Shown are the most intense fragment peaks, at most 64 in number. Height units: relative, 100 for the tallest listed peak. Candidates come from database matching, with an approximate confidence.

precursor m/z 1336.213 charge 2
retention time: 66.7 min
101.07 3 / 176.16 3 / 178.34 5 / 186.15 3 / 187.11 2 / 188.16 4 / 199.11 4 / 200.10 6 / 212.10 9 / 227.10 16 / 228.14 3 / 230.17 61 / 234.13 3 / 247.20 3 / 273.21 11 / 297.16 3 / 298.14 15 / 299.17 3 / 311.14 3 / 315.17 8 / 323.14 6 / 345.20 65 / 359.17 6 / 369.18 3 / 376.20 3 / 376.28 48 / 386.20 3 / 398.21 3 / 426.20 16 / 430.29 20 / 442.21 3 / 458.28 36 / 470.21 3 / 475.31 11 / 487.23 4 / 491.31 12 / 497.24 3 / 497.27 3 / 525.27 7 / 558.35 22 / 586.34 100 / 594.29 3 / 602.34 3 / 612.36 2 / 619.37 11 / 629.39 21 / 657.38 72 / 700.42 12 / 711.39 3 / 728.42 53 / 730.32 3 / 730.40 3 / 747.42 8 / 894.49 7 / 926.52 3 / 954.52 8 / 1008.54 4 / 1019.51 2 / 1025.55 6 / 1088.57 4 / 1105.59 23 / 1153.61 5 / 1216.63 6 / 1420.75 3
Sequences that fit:
- (+229.16)-DLQAAPEAQVSVQPNFQQDK(+229.16)	0.99
Formula: C111[13C]8H189N29[15N]2O38
Monoisotopic mass: 2670.4019 Da
Share of listed intensity explained: 90%
Bond coverage: 15 of 19
Protein's organism: Homo sapiens
Precursor neutral mass: 2670.411 Da
Order not fixed by the main ion series: P6-E7, V10-Q13
Assignments: Imm-Q (101.07), internal VS (187.11), internal PE-CO (199.11), internal QA (200.10), internal PN (212.10), internal PE (227.10), internal QV (228.14), cleaved tag (230.17), internal QVS-H2O (297.16), internal APE (298.14), internal AQV (299.17), internal QVS (315.17), b1 (345.20), internal PNF (359.17), internal AAPE (369.18), y1 (376.28), internal AQVS (386.20), internal PEAQ (426.20), a2 (430.29), b2 (458.28), internal QPNF (487.23), y2 (491.31), internal PEAQV (525.27), a3 (558.35), b3 (586.34), y3-NH3 (602.34), y3 (619.37), a4 (629.39), b4 (657.38), a5 (700.42), b5-NH3 (711.39), b5 (728.42), internal PNFQQD (730.32), y4-NH3 (730.40), y4 (747.42), y5 (894.49), a7 (926.52), b7 (954.52), y6 (1008.54), b8 (1025.55), y7-NH3 (1088.57), y7 (1105.59), b9 (1153.61), y8-NH3 (1216.63)

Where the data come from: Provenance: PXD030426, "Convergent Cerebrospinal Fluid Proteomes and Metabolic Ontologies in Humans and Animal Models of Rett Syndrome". Species in the dataset: Homo sapiens and Rattus norvegicus. The protein sample was treated with trypsin for digestion. MS instrument: Orbitrap Fusion Lumos | fragmentation: HCD.